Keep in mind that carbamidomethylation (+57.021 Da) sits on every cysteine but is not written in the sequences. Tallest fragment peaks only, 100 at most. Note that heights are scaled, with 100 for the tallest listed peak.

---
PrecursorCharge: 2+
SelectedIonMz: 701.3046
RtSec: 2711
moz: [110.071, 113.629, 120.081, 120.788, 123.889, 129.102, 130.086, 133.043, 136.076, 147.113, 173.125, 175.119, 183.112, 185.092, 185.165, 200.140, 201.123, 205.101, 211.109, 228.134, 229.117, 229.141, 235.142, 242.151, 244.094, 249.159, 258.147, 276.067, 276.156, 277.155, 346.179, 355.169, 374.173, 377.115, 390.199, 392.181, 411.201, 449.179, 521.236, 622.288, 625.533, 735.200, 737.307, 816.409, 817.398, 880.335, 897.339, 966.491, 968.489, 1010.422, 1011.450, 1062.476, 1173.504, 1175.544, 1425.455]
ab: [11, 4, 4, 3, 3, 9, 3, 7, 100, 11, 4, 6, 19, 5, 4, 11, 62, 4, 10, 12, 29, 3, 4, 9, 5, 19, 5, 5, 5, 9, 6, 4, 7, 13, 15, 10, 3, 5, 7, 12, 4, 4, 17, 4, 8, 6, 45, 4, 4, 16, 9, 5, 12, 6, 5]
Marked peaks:
- y1-H2O, 129.102
- y1-NH3, 130.086
- immonium C(cam), 133.043
- immonium Y, 136.076
- y1, 147.113
- a2, 201.123
- b2-H2O, 211.109
- b2, 229.117
- int(NE), 244.094
- int(YL-CO), 249.159
- y2-H2O, 258.147
- int(CD), 276.067
- y2, 276.156
- int(YL), 277.155
- b3-H2O, 374.173
- int(CDT), 377.115
- y3, 390.199
- b3, 392.181
- y7 2+, 449.179
- y4, 521.236
- y5, 622.288
- y6, 737.307
- y7-NH3, 880.335
- y7, 897.339
- y8, 1010.422
- y9, 1173.504
Putative IDs:
- EVYLCDTMNEK: 0.99
Formula: C58H92N14O22S2
Theoretical neutral mass: 1400.5952 Da
Mass error: -0.4 ppm
Measured neutral mass: 1400.595 Da
Termini: one end was not made by the enzyme
Residues whose order the peaks leave open: E1-V2

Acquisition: The sample was sourced from Homo sapiens. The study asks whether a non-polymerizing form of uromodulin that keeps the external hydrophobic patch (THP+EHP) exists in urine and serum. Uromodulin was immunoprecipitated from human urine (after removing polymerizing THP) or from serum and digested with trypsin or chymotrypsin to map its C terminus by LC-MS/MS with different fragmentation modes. The sample: material: urine; method: Orbitrap Exploris 480, FAIMS 3 compensation voltages, 180 min gradient. Enzyme used for proteolysis: trypsin. Fragmentation method: HCD.